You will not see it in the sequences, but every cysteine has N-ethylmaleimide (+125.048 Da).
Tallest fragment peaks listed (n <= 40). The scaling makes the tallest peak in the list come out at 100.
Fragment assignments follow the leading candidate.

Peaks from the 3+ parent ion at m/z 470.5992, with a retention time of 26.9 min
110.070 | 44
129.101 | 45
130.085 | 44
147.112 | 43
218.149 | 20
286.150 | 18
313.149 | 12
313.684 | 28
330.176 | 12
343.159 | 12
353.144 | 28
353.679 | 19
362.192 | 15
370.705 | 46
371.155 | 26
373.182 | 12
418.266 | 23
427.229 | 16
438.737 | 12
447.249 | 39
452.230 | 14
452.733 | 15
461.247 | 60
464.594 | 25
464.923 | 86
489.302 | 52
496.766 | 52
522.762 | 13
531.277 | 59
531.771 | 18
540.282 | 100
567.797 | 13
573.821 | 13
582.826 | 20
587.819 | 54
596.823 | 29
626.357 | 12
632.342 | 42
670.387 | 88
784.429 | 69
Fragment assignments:
y1 +K	147.112
y2 +A	218.149
y4 +SL	418.266
y5 +A	489.302
y6 +H	626.357
y6^2	313.684
y7^2 +N	370.705
b6	670.387
b7 +N	784.429
b8^2 +H	461.247
b9^2 +A	496.766
b10^2 +S	540.282
b11^2 +L	596.823
b12^2 +A	632.342
y1-18	129.101
y1-17	130.085
y7-17^2	362.192
b8-17^2	452.733
b10-18^2	531.277
b10-17^2	531.771
b11-18^2	587.819
p-18^3	464.594
p-17^3	464.923
imm. H	110.070
Ranked matches:
1. TRLIADNHASLAK - 99%
Modifications: none
Formula: C60H104N20O19
Error: -2.0 ppm
Intensity explained: 79%
Bonds covered: 7 of 12
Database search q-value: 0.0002
Observed mass: 1408.776 Da
Order not shown by the fragments: T1-D6

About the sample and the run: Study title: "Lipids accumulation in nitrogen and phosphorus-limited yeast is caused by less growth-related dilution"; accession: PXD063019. The study covers Yarrowia lipolytica and Rhodotorula toruloides. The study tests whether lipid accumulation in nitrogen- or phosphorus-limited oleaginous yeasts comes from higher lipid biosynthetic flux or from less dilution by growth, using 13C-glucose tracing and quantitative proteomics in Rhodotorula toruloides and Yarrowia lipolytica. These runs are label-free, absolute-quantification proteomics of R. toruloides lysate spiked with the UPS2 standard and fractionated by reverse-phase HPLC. The sample: strain: IFO0880; material: cells; method: label-free data-dependent acquisition, Orbitrap Fusion Lumos. Digest: trypsin. Fragmentation | HCD.